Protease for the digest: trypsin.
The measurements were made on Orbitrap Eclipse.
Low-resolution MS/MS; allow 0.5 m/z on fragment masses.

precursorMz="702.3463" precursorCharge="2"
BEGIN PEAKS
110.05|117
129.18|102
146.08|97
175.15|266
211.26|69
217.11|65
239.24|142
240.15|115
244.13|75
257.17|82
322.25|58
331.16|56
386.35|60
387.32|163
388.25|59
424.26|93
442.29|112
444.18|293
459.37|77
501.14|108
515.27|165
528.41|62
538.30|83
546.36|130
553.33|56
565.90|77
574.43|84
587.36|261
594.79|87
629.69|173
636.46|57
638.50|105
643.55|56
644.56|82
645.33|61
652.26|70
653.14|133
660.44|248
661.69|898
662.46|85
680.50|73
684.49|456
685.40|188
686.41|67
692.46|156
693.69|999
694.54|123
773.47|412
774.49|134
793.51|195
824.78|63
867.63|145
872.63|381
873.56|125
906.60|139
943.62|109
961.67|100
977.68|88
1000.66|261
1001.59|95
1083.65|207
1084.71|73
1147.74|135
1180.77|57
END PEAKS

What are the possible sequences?
QQM[Oxidation]GAVLNSHFR
Probability correct: 99%

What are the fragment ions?
Imm-H = 110.05 | y1 = 175.15 | b2-H2O = 239.24 | b2 = 257.17 | y2 = 322.25 | b3-H2O = 386.35 | b3-NH3 or y6++ = 387.32 | y3-NH3 = 442.29 | b4-NH3 = 444.18 | y3 = 459.37 | y9++ = 501.14 | b5-NH3 = 515.27 | y4-H2O = 528.41 | y4 = 546.36 | y10++ = 574.43 | y11++ = 638.50 | y5-NH3 = 643.55 | y5 = 660.44 | parent-H2O++ = 693.69 | y6 = 773.47 | y6 13C = 774.49 | y7 = 872.63 | y7 13C = 873.56 | y8 = 943.62 | y9 = 1000.66 | y9 13C = 1001.59 | y10 = 1147.74

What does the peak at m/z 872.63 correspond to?
The peak at m/z 872.63 is the ion y7, which here means the last 7 residues (VLNSHFR), charge 1+.